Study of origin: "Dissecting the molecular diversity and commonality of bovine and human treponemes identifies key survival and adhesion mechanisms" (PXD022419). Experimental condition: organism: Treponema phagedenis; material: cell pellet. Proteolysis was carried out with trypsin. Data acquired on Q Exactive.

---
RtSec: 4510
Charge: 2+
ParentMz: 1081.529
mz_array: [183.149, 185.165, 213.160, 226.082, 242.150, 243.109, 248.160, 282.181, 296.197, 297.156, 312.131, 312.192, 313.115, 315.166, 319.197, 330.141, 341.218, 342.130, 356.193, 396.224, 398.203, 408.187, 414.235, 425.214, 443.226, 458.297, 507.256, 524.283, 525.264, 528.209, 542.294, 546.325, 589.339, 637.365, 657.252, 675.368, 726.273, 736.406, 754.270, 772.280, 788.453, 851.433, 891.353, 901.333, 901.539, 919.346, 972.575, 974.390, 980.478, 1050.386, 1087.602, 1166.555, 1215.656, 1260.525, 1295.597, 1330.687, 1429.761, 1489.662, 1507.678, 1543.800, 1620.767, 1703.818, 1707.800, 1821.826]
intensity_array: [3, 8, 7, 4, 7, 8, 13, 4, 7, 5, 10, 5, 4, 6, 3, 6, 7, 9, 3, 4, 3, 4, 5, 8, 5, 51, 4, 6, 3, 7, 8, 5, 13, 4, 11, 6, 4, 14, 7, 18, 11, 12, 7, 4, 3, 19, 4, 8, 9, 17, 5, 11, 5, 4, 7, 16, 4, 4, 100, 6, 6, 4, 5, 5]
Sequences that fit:
  VLQNSLPDEWEDFMPITK (0.99)
PTMs: none | Monoisotopic mass: 2161.0402 Da | Intensity explained: 67% | Bond coverage: 13 of 17 | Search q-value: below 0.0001 | Protein match: N-acetyltransferase domain-containing protein (FUT82_12740, A0A0B7GXI5) | Protein positions: 221-238
Peak identities:
  248.160 y2
  458.297 y4
  589.339 y5
  736.406 y6
  851.433 y7
  980.478 y8
  1166.555 y9
  1295.597 y10
  1507.678 y12
  1620.767 y13
  1707.800 y14
  1821.826 y15
  213.160 b2
  341.218 b3
  542.294 b5
  1489.662 y12-H2O
  524.283 b5-H2O
  525.264 b5-NH3
  637.365 b6-H2O
  185.165 a2
  242.150 internal LQ
  243.109 internal QN
  297.156 internal NSL-H2O
  312.131 internal QNS-H2O
  312.192 internal PIT
  315.166 internal NSL
  330.141 internal QNS
  342.130 internal PDE
  356.193 internal LQN
  443.226 internal LQNS
  528.209 internal PDEW
  657.252 internal PDEWE
  772.280 internal PDEWED